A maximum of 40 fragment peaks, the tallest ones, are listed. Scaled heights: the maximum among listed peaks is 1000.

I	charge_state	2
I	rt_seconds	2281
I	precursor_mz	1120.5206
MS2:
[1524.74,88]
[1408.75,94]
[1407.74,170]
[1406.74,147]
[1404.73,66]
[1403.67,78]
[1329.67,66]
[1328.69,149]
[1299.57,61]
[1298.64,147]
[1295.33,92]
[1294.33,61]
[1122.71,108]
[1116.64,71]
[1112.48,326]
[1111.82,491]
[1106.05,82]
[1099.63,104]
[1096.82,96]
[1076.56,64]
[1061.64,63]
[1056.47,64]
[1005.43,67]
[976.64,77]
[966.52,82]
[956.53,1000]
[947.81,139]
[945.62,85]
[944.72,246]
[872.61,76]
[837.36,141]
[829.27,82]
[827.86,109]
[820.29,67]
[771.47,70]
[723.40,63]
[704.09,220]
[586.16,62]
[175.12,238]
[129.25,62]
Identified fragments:
- y1+ +R, 175.12
- y6+, 723.40
- y7+ +N, 837.36
- y8+ +E, 966.52
- y11+ +GQF, 1298.64
- y13++ +SR, 771.47
- y14++ +I, 827.86
- y16++ +QE, 956.53
- b5+, 586.16
- b12+, 1403.67
- y7-NH3+, 820.29
- y13-NH3+, 1524.74
- a10+, 1099.63
- parent-H2O++, 1111.82
- parent-NH3++, 1112.48
- y11+ isotope, 1299.57
- b12+ isotope, 1404.73
Matches:
- VNDQEISRGQFENAFNSER (confidence 90%)
Molecular formula: C93H142N30O35 | Mass error: +0.6 ppm | Intensity explained: 57% | Bond coverage: 8 of 18 | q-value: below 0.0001

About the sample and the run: Protein cleavage by trypsin. Acquisition details: instrument Orbitrap Fusion, fragmentation HCD. Fragment m/z values are accurate only to about 0.5.